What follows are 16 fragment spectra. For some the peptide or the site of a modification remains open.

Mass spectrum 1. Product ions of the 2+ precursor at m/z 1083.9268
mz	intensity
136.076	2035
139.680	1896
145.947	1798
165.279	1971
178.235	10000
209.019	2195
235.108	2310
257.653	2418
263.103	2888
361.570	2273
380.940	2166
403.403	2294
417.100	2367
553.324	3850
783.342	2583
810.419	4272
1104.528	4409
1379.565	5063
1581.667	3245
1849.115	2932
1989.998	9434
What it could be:
* DFYC[Carbamidomethyl]AMC[Carbamidomethyl]DMYAADGAIHR | fairly confident, 90%
Molecular formula: C91H131N25O29S4 | Calculated mass: 2165.8427 Da | Mass error: -1.7 ppm
What each peak is:
- immonium Y, 136.076
- a2, 235.108
- b2, 263.103
- y5, 553.324
- y8, 810.419
- y10, 1104.528
- y12, 1379.565
- y14, 1581.667

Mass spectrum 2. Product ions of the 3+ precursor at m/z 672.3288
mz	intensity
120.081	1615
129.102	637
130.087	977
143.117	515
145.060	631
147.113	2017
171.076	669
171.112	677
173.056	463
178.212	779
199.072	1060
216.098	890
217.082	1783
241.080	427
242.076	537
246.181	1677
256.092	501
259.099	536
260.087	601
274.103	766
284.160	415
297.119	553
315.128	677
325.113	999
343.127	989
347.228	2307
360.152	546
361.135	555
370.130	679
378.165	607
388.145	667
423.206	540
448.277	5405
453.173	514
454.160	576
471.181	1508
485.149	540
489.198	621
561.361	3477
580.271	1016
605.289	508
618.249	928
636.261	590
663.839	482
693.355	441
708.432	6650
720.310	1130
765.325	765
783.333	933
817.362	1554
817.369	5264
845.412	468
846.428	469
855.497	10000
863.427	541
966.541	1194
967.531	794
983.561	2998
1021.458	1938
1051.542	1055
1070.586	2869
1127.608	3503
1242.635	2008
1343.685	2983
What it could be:
* AHEELLTSLGFPDDDSIR | fairly confident, 90%
Molecular formula: C87H135N23O32 | Calculated mass: 2013.9643 Da | Mass error: +0.1 ppm | Species: Trichoplusia ni
What each peak is:
- immonium F, 120.081
- b5, 580.271
- y5, 605.289
- b6, 693.355
- y6, 720.310
- y7, 817.369
- b8-18, 863.427
- y9, 1021.458
- b10, 1051.542

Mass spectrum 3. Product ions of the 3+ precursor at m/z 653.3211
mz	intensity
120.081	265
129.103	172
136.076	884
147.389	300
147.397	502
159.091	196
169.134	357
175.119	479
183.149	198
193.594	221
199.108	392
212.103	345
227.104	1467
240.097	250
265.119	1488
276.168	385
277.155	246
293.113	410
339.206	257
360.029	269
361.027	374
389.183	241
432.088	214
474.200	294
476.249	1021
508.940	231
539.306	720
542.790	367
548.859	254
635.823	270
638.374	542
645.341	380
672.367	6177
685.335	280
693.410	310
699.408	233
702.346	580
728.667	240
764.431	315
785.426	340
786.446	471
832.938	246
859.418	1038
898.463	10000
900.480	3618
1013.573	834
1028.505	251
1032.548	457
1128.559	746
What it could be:
* QEFSPLQTEPEPVAETR | fairly confident, 90%
Molecular formula: C85H132N22O31 | Calculated mass: 1956.9429 Da | Mass error: -0.7 ppm | Species: Trichoplusia ni
What each peak is:
- immonium F, 120.081
- y1, 175.119
- int(EP-28), 199.108
- int(EP), 227.104
- b2-18, 240.097
- y2, 276.168
- int(PLQ), 339.206
- b4-18, 474.200
- y4, 476.249
- y6, 672.367
- b6, 702.346
- y8, 898.463
- y10, 1128.559

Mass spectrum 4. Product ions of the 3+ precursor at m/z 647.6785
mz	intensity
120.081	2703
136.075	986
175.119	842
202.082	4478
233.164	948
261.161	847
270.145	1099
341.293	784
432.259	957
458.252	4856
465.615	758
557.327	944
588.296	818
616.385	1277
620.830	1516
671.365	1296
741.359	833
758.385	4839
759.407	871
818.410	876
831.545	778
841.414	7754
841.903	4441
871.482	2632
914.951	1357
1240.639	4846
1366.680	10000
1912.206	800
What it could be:
* SNVSSILPSGQLSNVPWR | confident, 99%
Molecular formula: C85H137N25O27 | Calculated mass: 1940.0116 Da | Mass error: +1.1 ppm | Species: Trichoplusia ni
What each peak is:
- y1, 175.119
- b2, 202.082
- y3, 458.252
- y4, 557.327
- b6, 588.296
- y11^2+, 620.830
- y5, 671.365
- y6-17, 741.359
- y6, 758.385
- y7, 871.482
- y11, 1240.639
- b14-18, 1366.680

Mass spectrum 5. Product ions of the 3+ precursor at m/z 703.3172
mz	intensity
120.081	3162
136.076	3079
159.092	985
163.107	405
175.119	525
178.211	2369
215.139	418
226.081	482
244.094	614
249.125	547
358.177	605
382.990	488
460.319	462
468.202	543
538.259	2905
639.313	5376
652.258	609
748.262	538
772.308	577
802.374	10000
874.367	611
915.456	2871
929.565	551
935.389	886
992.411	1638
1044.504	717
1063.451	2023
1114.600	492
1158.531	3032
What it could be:
* EFNTNC[Carbamidomethyl]ALNELYTYAER | fairly confident, 90%
Molecular formula: C91H134N24O32S | Calculated mass: 2106.9317 Da | Mass error: -0.9 ppm | Species: Trichoplusia ni
What each peak is:
- immonium F, 120.081
- immonium Y, 136.076
- y1, 175.119
- int(NE-18), 226.081
- int(NE), 244.094
- a2, 249.125
- y3-17, 358.177
- y4, 538.259
- y5, 639.313
- b6-18, 748.262
- y6, 802.374
- y7, 915.456
- y8, 1044.504
- y9, 1158.531

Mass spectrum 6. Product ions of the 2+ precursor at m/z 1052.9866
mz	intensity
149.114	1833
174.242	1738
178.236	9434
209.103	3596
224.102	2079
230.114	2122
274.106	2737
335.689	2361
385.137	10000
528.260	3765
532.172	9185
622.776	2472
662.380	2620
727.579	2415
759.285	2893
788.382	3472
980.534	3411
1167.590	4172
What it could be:
* QTDGM[Oxidation]YQVDAPELLHAMIG | tentative, 60%
What each peak is:
- int(HA), 209.103
- b2, 230.114
- int(TDG), 274.106
- b4-17, 385.137
- y5, 528.260
- b5-17, 532.172
- y9, 980.534

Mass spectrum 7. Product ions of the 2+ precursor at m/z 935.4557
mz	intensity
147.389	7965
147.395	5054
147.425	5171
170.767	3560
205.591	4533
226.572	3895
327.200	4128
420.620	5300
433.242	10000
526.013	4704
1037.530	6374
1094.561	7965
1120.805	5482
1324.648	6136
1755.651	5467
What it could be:
* QTTTNTEGTSTTTITGQK | tentative, 60%
What each peak is:
- y4, 433.242
- y10, 1037.530
- y11, 1094.561
- y13, 1324.648

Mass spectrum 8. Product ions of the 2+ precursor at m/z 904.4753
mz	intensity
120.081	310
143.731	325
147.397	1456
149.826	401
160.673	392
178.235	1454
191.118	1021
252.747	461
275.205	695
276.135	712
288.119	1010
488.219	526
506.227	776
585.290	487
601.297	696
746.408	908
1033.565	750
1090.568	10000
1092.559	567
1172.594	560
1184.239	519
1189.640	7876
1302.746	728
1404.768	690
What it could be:
* AFGETIVGSTVNIEDKK | fairly confident, 90%
Molecular formula: C79H130N20O28 | Calculated mass: 1806.9363 Da | Mass error: -0.2 ppm | Species: Trichoplusia ni
What each peak is:
- immonium F, 120.081
- a2, 191.118
- y2, 275.205
- b3, 276.135
- int(GET), 288.119
- b5-18, 488.219
- b5, 506.227
- b6-18, 601.297
- y6, 746.408
- y9, 1033.565
- y10, 1090.568
- y11-17, 1172.594
- y11, 1189.640
- y12, 1302.746

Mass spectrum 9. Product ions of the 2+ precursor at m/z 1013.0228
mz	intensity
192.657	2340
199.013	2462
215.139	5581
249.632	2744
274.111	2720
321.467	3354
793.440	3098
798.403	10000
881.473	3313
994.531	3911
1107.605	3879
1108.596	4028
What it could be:
* TLASPEQAPVLQEEIETVA | tentative, 60%
What each peak is:
- b2, 215.139
- b8, 798.403
- b10, 994.531
- b11, 1107.605

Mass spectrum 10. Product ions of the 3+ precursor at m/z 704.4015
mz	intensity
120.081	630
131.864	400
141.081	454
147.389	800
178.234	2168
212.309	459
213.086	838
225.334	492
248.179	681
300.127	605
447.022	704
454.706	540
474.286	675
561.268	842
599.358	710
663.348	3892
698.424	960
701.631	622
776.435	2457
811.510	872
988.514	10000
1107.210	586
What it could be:
* QFPILVLLAQPDIPEYVR | fairly confident, 90%
Molecular formula: C101H159N23O26 | Calculated mass: 2110.1827 Da | Mass error: +0.0 ppm | Species: Trichoplusia ni
What each peak is:
- immonium F, 120.081
- int(PD), 213.086
- b5, 599.358
- y5, 663.348
- b6, 698.424
- y6, 776.435
- b7, 811.510
- y8, 988.514

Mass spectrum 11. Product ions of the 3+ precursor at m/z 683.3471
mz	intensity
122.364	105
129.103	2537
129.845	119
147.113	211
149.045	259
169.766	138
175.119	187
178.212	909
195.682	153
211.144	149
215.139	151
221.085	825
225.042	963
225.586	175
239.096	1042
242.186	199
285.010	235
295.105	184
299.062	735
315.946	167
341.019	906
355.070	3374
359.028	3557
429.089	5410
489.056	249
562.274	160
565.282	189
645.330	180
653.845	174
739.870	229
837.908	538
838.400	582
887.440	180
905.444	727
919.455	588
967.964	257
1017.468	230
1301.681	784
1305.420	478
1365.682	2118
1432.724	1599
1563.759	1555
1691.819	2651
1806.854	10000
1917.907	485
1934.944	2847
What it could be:
* LKDQMMEQEELIAGTRR | fairly confident, 90%
Molecular formula: C84H146N26O29S2 | Calculated mass: 2047.0190 Da | Mass error: +0.2 ppm | Species: Trichoplusia ni
What each peak is:
- y1, 175.119
- b2, 242.186
- y14-17^2+, 837.908
- y11, 1301.681
- y12, 1432.724
- y13, 1563.759
- y14, 1691.819
- y15, 1806.854
- y16-17, 1917.907
- y16, 1934.944

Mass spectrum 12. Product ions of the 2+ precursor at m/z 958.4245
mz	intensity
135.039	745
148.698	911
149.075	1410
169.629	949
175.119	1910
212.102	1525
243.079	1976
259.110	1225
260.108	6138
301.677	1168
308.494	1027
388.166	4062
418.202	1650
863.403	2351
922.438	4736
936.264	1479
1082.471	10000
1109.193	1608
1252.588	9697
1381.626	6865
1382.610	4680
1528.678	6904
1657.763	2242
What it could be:
* MQQFEGLC[Carbamidomethyl]YNNINER | confident, 99%
Molecular formula: C80H122N24O27S2 | Calculated mass: 1914.8353 Da | Mass error: -0.4 ppm
What each peak is:
- y1, 175.119
- b2-17, 243.079
- b2, 260.108
- b3, 388.166
- y3, 418.202
- y7, 922.438
- y8, 1082.471
- y10, 1252.588
- y11, 1381.626
- y12, 1528.678

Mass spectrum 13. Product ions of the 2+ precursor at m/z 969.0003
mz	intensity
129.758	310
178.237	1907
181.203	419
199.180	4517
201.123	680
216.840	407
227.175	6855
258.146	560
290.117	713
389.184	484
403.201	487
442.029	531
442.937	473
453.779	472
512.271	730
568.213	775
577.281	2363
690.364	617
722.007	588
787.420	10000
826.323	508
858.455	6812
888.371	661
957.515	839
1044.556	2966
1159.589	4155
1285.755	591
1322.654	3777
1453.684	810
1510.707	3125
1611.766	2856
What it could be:
* ILVTGMYDSVAPLTEAEK | confident, 99%
Molecular formula: C86H141N19O29S | Calculated mass: 1935.9863 Da | Mass error: -0.1 ppm | Species: Trichoplusia ni
What each peak is:
- a2, 199.180
- int(VT), 201.123
- b2, 227.175
- y2-18, 258.146
- int(TGM), 290.117
- int(VTGM), 389.184
- int(PLTEA), 512.271
- y5, 577.281
- y6, 690.364
- y7, 787.420
- y8, 858.455
- y9, 957.515
- y10, 1044.556
- y11, 1159.589
- y12, 1322.654
- y13, 1453.684
- y14, 1510.707
- y15, 1611.766

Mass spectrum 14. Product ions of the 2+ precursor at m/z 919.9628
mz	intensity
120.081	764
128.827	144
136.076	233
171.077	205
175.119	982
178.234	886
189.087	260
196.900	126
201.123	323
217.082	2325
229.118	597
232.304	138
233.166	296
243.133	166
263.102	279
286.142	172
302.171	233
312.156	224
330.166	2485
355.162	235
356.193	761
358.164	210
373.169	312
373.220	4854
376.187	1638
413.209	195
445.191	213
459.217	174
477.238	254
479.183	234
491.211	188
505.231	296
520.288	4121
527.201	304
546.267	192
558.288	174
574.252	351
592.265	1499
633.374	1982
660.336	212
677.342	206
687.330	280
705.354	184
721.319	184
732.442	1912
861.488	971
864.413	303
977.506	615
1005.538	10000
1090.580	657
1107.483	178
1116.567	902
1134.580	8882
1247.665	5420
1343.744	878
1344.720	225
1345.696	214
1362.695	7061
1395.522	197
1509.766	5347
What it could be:
* TDIFDLESGEVIFPTR | confident, 99%
Molecular formula: C83H127N19O28 | Calculated mass: 1837.9098 Da | Mass error: +0.7 ppm | Species: Trichoplusia ni
What each peak is:
- immonium F, 120.081
- y1, 175.119
- a2, 189.087
- int(DI-28), 201.123
- b2, 217.082
- int(DI), 229.118
- int(LE), 243.133
- int(FD), 263.102
- int(GEV), 286.142
- a3, 302.171
- b3-18, 312.156
- b3, 330.166
- y3-17, 356.193
- int(DLE), 358.164
- y3, 373.220
- int(DIF), 376.187
- int(DLES), 445.191
- b4, 477.238
- int(DIFD), 491.211
- int(FDLE), 505.231
- y4, 520.288
- b5-18, 574.252
- b5, 592.265
- y5, 633.374
- b6-18, 687.330
- b6, 705.354
- y6, 732.442
- y7, 861.488
- y9, 1005.538
- b10, 1107.483
- y10-18, 1116.567
- y10, 1134.580
- y11, 1247.665
- y12, 1362.695
- y13, 1509.766

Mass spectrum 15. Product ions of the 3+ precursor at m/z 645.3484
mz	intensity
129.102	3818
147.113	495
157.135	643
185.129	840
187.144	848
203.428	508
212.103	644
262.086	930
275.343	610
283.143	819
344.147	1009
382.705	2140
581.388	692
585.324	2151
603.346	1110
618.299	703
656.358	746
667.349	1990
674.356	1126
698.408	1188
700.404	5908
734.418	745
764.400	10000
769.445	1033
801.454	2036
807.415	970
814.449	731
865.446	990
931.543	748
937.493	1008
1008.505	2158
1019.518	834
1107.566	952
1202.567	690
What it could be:
* LKDDLIAQTATPPM[Oxidation]YLK | fairly confident, 90%
Molecular formula: C87H144N20O27S | Calculated mass: 1933.0231 Da | Mass error: +0.2 ppm
What each peak is:
- y1-18, 129.102
- y1, 147.113
- int(IA-28), 157.135
- int(IA), 185.129
- int(DDL), 344.147
- y6^2+, 382.705
- b5, 585.324
- y5-64, 603.346
- int(PPM[Oxidation]YL), 618.299
- y5, 667.349
- b13-17^2+, 674.356
- b6, 698.408
- y6-64, 700.404
- y6, 764.400
- b7, 769.445
- y7-64, 801.454
- y7, 865.446
- y9-18, 1019.518

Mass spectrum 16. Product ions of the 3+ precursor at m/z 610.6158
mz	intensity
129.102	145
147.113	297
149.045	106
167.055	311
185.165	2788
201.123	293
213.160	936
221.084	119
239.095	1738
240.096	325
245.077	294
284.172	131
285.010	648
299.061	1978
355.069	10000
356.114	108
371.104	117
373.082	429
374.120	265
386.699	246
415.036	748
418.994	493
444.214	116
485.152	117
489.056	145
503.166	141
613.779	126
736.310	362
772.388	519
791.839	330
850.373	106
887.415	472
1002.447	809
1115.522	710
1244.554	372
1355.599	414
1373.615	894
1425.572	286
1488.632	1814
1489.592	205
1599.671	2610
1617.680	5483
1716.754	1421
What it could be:
* LVEDEELDDMRNSHK | confident, 99%
Molecular formula: C74H120N22O30S | Calculated mass: 1828.8261 Da | Mass error: -0.3 ppm | Species: Trichoplusia ni
What each peak is:
- y1-18, 129.102
- y1, 147.113
- a2, 185.165
- b2, 213.160
- int(ED), 245.077
- y2, 284.172
- int(EDE), 374.120
- y6^2+, 386.699
- y7^2+, 444.214
- int(EDEE), 503.166
- y10-18^2+, 613.779
- y12-17^2+, 736.310
- y6, 772.388
- y14-17^2+, 850.373
- y7, 887.415
- y8, 1002.447
- y9, 1115.522
- y10, 1244.554
- y11-18, 1355.599
- y11, 1373.615
- y12, 1488.632
- y13-18, 1599.671
- y13, 1617.680
- y14, 1716.754

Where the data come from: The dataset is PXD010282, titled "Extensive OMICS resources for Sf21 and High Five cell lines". Organisms in this study: Spodoptera frugiperda and Trichoplusia ni. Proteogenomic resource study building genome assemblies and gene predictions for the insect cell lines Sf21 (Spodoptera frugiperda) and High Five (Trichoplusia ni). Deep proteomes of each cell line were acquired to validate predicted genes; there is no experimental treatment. The proteins were cleaved with trypsin. Multiply charged fragments may be listed at their singly charged m/z, since the data were charge-deconvoluted.